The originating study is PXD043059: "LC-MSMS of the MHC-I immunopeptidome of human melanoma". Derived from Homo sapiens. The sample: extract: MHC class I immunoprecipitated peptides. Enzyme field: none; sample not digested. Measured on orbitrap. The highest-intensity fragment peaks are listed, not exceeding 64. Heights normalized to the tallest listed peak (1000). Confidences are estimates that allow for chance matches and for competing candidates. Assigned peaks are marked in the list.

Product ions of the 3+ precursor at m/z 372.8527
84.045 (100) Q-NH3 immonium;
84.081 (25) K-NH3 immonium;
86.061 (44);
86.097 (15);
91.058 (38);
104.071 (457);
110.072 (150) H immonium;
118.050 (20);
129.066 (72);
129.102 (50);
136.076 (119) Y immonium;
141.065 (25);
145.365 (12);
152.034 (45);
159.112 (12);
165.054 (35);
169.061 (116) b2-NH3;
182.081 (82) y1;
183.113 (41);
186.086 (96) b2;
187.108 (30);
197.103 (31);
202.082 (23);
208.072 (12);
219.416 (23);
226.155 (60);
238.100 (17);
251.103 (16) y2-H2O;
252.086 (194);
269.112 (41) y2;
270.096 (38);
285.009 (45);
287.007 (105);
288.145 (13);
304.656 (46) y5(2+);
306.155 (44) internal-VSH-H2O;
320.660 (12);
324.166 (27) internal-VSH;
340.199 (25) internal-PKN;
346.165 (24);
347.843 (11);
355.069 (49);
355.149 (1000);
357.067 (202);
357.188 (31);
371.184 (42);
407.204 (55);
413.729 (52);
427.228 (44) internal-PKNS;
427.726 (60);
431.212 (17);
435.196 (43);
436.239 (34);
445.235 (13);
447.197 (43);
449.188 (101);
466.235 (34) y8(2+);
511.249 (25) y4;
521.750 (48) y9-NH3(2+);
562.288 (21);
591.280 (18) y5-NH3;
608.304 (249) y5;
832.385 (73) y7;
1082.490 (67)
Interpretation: GQVSHPKNSY
P(correct): 0.99
Modified residues: none; Calculated monoisotopic mass: 1115.5360 Da; Cleavages seen: 6 of 9; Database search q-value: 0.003; Source protein: Spermatogenesis-associated serine-rich protein 2 (SPATS2, Q86XZ4); Protein positions: 369-378; Order not shown by the fragments: G1-Q2, S4-H5, K7-N8